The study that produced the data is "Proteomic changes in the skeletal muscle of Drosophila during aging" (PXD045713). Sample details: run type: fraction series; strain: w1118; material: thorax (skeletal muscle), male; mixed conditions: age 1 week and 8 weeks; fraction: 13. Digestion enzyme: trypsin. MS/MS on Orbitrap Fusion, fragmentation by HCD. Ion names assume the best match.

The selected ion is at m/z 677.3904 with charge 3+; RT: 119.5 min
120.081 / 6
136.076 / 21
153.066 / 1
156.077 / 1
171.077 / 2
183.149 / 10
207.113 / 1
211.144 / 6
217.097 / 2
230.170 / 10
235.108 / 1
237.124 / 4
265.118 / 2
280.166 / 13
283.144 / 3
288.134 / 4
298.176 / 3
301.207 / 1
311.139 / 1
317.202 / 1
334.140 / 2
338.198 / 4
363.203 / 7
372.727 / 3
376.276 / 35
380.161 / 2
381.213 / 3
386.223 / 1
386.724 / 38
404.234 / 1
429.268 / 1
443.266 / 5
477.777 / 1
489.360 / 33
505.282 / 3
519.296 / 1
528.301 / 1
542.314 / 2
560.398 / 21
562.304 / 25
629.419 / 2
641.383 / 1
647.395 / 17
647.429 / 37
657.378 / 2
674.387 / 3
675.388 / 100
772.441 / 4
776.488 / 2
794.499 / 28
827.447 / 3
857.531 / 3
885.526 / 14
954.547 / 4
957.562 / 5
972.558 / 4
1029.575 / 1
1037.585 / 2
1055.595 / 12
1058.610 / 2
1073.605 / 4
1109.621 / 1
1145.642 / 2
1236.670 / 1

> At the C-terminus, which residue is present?
K, that is, lysine.

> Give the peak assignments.
| m/z | ion |
|---|---|
| 376.28 | y1 +K(tmt) |
| 489.36 | y2 +L |
| 560.40 | y3 +A |
| 647.43 | y4 +S |
| 794.50 | y5 +F |
| 957.56 | y6 +Y |
| 1058.61 | y7 +T |
| 1145.64 | y8 +S |
| 317.20 | b1 +(tmt)-S |
| 404.23 | b2 +S |
| 505.28 | b3 +T |
| 562.30 | b4 +G |
| 675.39 | b5 +L |
| 772.44 | b6 +P |
| 885.53 | b7 +I |
| 972.56 | b8 +S |
| 1073.61 | b9 +T |
| 1236.67 | b10 +Y |
| 629.42 | y4-H2O |
| 776.49 | y5-H2O |
| 386.22 | b2-H2O |
| 657.38 | b5-H2O |
| 954.55 | b8-H2O |
| 1055.60 | b9-H2O |
| 647.40 | a5 |
| 857.53 | a7 |
| 183.15 | LP-CO internal |
| 207.11 | FS-CO internal |
| 211.14 | LP internal |
| 217.10 | FS-H2O internal |
| 235.11 | FS internal |
| 237.12 | TY-CO internal |
| 265.12 | TY internal |
| 280.17 | PIS-H2O internal |
| 283.14 | YF-CO internal |
| 298.18 | PIS internal |
| 311.14 | YF internal |
| 120.08 | imm. F |
| 136.08 | imm. Y |
| 230.17 | cleaved tag |

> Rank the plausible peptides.
(tmt)-SSTGLPISTYFSALK(tmt)
Confidence: 0.99

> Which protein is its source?
glycerol kinase (Gk2, Q961K9), residues 158 to 172.

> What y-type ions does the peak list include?
y1, y2, y3, y4, y5, y6, y7 and y8.